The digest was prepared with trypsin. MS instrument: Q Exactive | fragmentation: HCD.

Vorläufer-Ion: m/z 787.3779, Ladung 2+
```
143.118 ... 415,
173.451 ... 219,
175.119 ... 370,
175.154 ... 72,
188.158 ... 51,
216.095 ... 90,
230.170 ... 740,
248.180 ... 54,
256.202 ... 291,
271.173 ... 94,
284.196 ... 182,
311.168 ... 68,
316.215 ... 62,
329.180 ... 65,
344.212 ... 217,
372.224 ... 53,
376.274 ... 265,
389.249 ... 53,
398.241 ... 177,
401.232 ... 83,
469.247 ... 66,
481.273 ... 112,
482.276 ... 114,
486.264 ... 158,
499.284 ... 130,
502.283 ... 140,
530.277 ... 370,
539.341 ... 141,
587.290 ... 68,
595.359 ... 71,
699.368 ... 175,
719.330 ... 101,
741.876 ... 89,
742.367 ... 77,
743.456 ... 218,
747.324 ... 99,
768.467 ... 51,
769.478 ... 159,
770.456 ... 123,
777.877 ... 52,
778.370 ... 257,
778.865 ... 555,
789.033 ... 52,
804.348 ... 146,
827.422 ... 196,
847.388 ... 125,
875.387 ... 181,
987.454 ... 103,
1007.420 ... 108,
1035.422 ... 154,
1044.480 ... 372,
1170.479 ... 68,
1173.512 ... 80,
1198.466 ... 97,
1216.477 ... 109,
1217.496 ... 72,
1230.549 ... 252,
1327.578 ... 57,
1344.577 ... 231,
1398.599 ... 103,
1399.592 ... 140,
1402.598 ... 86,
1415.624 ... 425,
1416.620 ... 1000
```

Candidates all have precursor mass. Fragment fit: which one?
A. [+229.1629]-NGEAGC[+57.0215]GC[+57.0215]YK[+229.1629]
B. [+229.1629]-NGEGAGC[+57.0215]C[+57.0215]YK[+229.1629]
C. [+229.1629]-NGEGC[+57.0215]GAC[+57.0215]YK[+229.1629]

The answer is C, [+229.1629]-NGEGC[+57.0215]GAC[+57.0215]YK[+229.1629].

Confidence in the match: confident
Ions assigned: {"230.170": "tag ion", "316.215": "a1+", "344.212": "b1+", "376.274": "y1+", "401.232": "b2+", "502.283": "a3+", "530.277": "b3+", "539.341": "y2+", "587.290": "b4+", "699.368": "y3+", "719.330": "a5+", "747.324": "b5+", "778.370": "precursor-H2O++", "778.865": "precursor-NH3++", "804.348": "b6+", "827.422": "y5+", "847.388": "a7+", "875.387": "b7+", "987.454": "y6+", "1007.420": "a8+", "1035.422": "b8+", "1044.480": "y7+", "1170.479": "a9+", "1173.512": "y8+", "1198.466": "b9+", "1230.549": "y9+"}